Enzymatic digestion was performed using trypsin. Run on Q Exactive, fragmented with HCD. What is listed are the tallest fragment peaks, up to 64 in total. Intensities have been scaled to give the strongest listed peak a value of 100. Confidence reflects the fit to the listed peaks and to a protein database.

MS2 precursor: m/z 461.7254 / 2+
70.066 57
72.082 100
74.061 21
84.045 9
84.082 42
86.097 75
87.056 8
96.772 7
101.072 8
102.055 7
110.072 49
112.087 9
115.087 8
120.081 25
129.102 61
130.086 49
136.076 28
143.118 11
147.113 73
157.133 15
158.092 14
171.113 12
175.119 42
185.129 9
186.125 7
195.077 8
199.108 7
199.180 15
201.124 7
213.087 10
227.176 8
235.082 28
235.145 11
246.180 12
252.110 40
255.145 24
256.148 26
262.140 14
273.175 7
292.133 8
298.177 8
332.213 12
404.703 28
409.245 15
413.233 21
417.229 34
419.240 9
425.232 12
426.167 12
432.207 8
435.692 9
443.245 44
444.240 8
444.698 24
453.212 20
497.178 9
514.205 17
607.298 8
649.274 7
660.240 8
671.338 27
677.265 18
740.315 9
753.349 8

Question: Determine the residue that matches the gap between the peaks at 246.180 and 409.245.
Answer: Observed difference: 163.065. Matching residue: tyrosine (Y). Residue mass: 163.063.

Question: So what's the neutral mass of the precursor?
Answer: 921.436 Da; that is (m/z − 1.00728) times 2.

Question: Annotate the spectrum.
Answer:
147.113: y1 +K
246.180: y2 +V
409.245: y3 +Y
671.338: y5 +FD
404.703: y6(2+) +H
252.110: b2 +NH
514.205: b4 +FD
677.265: b5 +Y
129.102: y1-H2O
130.086: y1-NH3
235.082: b2-NH3
497.178: b4-NH3
660.240: b5-NH3
87.056: a1
649.274: a5
453.212: precursor-NH3(2+)
426.167: int. FDY
72.082: imm(V)
84.082: imm(K-NH3)
110.072: imm(H)
120.081: imm(F)
136.076: imm(Y)

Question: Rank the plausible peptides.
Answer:
- NHFDYVK: secure

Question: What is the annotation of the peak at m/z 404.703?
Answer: The peak at m/z 404.703 is the ion y6(2+), which here means the last 6 residues (HFDYVK), charge 2+.

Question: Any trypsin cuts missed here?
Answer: The peptide contains none.

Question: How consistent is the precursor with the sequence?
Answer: A theoretical m/z of 461.7245 puts the error at +1.9 ppm.